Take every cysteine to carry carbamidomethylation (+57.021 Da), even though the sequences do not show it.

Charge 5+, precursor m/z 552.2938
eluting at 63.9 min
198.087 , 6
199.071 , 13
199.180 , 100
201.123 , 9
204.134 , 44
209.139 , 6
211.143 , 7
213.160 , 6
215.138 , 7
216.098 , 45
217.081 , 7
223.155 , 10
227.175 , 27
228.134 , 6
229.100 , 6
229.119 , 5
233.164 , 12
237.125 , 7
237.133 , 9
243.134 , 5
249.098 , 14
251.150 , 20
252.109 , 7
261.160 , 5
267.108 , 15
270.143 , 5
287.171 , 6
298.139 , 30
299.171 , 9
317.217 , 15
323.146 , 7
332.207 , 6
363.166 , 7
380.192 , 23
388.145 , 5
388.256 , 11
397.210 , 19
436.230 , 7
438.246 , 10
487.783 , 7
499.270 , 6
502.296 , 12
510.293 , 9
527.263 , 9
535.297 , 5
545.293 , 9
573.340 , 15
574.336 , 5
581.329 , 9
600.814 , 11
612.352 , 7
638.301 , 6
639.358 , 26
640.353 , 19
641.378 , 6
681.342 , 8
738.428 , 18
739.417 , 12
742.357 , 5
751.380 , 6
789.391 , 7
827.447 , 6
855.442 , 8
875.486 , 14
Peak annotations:
m/z 204.134: y2
m/z 317.217: y3
m/z 388.256: y4
m/z 502.296: y5
m/z 639.358: y6
m/z 738.428: y7
m/z 875.486: y8
m/z 438.246: y8^2
m/z 487.783: y9^2
m/z 545.293: y10^2
m/z 681.342: y13^2
m/z 789.391: y15^2
m/z 227.175: b2
m/z 600.814: y11-NH3^2
m/z 199.180: a2
m/z 299.171: NAL internal
m/z 323.146: HNA internal
m/z 363.166: SQF internal
m/z 380.192: LEH internal
m/z 388.145: GSQD internal
m/z 436.230: HNAL internal
m/z 527.263: FLEH internal
Possible sequences:
* LLSQFLEHLVSEGSQDVHVHNALGK (prob. 0.99)
Mods: none
Elemental formula: C122H193N35O38
Theoretical neutral mass: 2756.4246 Da
Precursor error: +2.9 ppm
Explained intensity: 48%
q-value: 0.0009
Residues the ladder does not order: S3-V10, S11-E12, G13-Q15, G24-K25

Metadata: Cleavage enzyme: trypsin. Precursors were fragmented using HCD.